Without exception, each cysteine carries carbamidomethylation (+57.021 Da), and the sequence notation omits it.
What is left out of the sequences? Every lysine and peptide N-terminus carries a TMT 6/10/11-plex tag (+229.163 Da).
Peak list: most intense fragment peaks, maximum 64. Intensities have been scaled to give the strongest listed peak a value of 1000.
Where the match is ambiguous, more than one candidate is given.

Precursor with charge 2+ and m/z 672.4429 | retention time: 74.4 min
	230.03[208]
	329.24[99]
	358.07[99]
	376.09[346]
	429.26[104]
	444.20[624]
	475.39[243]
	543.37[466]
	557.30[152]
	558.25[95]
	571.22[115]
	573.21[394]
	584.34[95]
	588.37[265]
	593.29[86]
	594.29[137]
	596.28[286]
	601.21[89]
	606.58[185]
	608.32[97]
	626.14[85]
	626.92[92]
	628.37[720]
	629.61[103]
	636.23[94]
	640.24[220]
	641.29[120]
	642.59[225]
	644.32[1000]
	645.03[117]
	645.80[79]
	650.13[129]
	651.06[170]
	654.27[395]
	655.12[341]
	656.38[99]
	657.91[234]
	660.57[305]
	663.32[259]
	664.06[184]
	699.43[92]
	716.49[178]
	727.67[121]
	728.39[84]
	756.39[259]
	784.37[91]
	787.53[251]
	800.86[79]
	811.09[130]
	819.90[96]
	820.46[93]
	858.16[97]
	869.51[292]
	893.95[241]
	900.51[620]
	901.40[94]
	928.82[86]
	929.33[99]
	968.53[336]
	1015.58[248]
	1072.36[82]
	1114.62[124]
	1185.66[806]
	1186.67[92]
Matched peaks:
* 376.09 = y(1) +K
* 475.39 = y(2) +V
* 588.37 = y(3) +L
* 716.49 = y(4) +Q
* 787.53 = y(5) +A
* 900.51 = y(6) +L
* 1015.58 = y(7) +D
* 329.24 = b(1) +V
* 444.20 = b(2) +D
* 557.30 = b(3) +L
* 628.37 = b(4) +A
* 756.39 = b(5) +Q
* 869.51 = b(6) +L
* 968.53 = b(7) +V
* 699.43 = y(4)-NH3
* 728.39 = a(5)
* 663.32 = prec-H2O(2+)
* 901.40 = y(6)+i
Interpretation: VDLAQLVK
ID confidence: 99%
PTMs: only the fixed ones | Explained intensity: 37% | Bond coverage: 7 of 7 | Protein: Biosynthetic arginine decarboxylase (speA, Q8XCX9) | Location: 70-77 | Species: Escherichia coli

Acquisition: The sample originates from Escherichia coli. Sample conditions: strain: DH5-alpha; material: cell lysate digest; medium: LB broth. Digest: trypsin. Fragmentation was carried out by CID, with Orbitrap Fusion as the instrument. Low-resolution MS/MS; allow 0.5 m/z on fragment masses.